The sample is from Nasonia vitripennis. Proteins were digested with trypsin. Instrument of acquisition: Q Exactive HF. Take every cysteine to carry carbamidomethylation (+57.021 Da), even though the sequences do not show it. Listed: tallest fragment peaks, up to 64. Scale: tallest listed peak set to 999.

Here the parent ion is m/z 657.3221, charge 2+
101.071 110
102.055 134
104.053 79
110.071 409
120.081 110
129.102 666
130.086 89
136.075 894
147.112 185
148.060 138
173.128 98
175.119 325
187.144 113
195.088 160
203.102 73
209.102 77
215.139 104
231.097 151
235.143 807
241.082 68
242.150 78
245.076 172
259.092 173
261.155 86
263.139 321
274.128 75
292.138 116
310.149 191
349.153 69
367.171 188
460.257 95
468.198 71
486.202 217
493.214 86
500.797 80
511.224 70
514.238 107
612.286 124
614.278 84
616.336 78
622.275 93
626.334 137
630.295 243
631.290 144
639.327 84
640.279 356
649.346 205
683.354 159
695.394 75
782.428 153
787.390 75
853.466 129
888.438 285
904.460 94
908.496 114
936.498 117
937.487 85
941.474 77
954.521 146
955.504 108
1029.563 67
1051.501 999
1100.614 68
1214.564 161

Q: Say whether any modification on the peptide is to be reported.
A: Modifications to report: none.

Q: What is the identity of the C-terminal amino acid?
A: Glutamate [E].

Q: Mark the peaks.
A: 102.055 immonium E; 136.075 immonium Y; 148.060 y(1); 235.143 a(2); 259.092 y(2)-H2O; 263.139 b(2); 631.290 y(6); 683.354 b(5); 787.390 y(7); 888.438 y(8); 908.496 a(8); 936.498 b(8); 1051.501 y(9); 1214.564 y(10)

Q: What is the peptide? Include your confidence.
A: VYYTRPGVTEE [high]

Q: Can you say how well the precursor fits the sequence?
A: Against the calculated m/z of 657.3222, the error is -0.2 ppm.

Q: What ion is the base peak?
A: What appears at m/z 1051.501 is y(9), namely the last 9 residues (YTRPGVTEE), charge 1+.

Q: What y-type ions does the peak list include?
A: y1, y6, y7, y8, y9 and y10.